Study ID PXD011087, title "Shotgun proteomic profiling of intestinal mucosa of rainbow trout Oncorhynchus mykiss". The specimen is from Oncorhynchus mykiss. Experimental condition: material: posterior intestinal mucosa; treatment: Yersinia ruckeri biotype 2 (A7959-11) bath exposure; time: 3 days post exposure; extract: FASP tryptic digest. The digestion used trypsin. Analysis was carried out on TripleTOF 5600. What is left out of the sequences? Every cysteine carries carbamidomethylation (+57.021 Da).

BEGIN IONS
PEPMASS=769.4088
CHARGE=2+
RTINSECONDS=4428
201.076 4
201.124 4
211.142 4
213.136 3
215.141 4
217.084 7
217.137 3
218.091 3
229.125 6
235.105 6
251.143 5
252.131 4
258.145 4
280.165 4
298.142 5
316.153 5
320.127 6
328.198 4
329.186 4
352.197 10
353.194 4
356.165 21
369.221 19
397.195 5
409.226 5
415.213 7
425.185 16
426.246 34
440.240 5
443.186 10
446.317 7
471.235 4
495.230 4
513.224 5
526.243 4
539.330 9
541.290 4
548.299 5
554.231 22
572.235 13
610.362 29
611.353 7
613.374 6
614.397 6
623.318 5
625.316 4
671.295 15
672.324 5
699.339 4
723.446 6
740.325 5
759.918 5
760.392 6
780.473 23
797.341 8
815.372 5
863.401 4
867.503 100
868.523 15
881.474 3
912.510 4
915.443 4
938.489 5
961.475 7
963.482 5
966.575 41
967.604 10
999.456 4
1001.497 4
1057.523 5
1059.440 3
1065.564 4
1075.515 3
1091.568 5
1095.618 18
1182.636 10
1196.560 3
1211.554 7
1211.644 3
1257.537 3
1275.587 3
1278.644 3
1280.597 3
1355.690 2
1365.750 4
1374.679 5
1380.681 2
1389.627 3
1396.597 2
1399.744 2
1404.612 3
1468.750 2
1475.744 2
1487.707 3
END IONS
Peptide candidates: {"(pyro)-QLMSEVSGLALGPPR": "99%"}
PTMs: cyclisation to pyroglutamate on the N-terminus
Calculated mass: 1536.7970 Da
Explained intensity: 58%
Ions assigned:
| m/z | ion |
|---|---|
| 258.145 | int. SGL |
| 298.142 | int. SEV-H2O |
| 316.153 | int. SEV |
| 352.197 | y3-NH3+ |
| 356.165 | b3+ |
| 369.221 | y3+ |
| 409.226 | y4-NH3+ |
| 425.185 | b4-H2O+ |
| 426.246 | y4+ |
| 539.330 | y5+ |
| 554.231 | b5-H2O+ |
| 572.235 | b5+ |
| 610.362 | y6+ |
| 671.295 | b6+ |
| 723.446 | y7+ |
| 740.325 | b7-H2O+ |
| 760.392 | precursor-H2O++ |
| 780.473 | y8+ |
| 797.341 | b8-H2O+ |
| 815.372 | b8+ |
| 867.503 | y9+ |
| 966.575 | y10+ |
| 1095.618 | y11+ |
| 1182.636 | y12+ |